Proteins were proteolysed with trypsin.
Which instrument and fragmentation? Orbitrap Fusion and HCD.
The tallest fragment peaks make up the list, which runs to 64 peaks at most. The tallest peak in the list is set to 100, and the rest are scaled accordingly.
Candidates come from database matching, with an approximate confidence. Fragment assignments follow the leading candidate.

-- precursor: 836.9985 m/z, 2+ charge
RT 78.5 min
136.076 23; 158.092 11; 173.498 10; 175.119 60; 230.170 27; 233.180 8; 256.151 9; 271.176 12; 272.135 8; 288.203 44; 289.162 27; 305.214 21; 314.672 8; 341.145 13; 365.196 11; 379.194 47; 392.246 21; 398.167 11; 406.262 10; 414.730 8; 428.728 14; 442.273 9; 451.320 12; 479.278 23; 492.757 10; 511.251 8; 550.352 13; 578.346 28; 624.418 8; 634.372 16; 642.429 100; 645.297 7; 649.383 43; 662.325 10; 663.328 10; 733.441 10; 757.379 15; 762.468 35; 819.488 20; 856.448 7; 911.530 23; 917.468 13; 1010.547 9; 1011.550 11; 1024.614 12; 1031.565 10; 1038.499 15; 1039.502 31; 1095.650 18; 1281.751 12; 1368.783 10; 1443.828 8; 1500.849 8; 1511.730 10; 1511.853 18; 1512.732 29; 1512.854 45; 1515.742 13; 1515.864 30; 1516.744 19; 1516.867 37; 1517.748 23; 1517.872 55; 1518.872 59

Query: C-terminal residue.
It is arginine (R).

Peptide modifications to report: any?
Yes. Modification entry: a TMTpro tag on the N-terminus.

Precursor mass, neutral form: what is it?
1671.982 Da. Working: subtract the proton mass 1.00728 from the m/z, then multiply by 2.

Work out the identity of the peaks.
{"175.119": "y1", "288.203": "y2", "642.429": "y5", "911.530": "y8", "1024.614": "y9", "1095.650": "y10", "1281.751": "y12", "392.246": "b1", "479.278": "b2", "578.346": "b3", "649.383": "b4", "762.468": "b5", "819.488": "b6", "1031.565": "b8", "158.092": "y1-NH3", "271.176": "y2-NH3", "550.352": "a3", "341.145": "internal PDQ", "398.167": "internal GPDQ", "305.214": "cleaved tag"}

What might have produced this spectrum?
1. [+304.2071]-SSVALGPDQILLR	99%

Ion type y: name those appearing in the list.
y1, y2, y5, y8, y9, y10 and y12.

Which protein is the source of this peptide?
Phospholipid-transporting ATPase (Atp8a2, A0A8I5ZQP3), residues 260 to 272 (not unique: other genes encoding it, 1).

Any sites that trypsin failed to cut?
No missed sites.